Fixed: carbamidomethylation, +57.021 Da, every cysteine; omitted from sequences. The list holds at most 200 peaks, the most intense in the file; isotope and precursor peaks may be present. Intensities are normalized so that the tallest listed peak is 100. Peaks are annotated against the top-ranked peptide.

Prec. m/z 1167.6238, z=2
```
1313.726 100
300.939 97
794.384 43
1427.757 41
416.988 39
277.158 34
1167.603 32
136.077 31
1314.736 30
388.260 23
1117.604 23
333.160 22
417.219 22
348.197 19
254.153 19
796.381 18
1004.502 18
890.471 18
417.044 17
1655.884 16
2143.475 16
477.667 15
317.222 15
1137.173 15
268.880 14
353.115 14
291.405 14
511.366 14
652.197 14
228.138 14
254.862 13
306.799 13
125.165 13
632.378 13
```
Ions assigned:
- 317.222: y_3 +LGK
- 388.260: y_4 +A
- 632.378: y_6 +ML
- 890.471: y_8 +EE
- 1117.604: y_10 +LN
- 1313.726: y_12 +PV
- 1427.757: y_13 +N
- 1655.884: y_15 +DL
- 277.158: b_2 +YI
- 348.197: b_3 +A
- 794.384: b_7
- 417.219: b_4-H2O
- 228.138: int LN
- 136.077: imm(Y)
- 1314.736: y_12 isotope
Call: YIASLMDLNPVLNEEMLALGK (prob. 0.99)
Molecular formula: C104H172N24O32S2
Theoretical neutral mass: 2333.2011 Da
Explained intensity: 51%
Observed mass: 2333.233 Da

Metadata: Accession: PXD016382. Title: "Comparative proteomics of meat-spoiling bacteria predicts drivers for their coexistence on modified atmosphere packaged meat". The sample: material: bacterial cells; medium: meat simulation medium; time: exponential growth phase. Cleaved with trypsin. The fragmentation method was HCD, and the measurements were made on Q Exactive HF-X.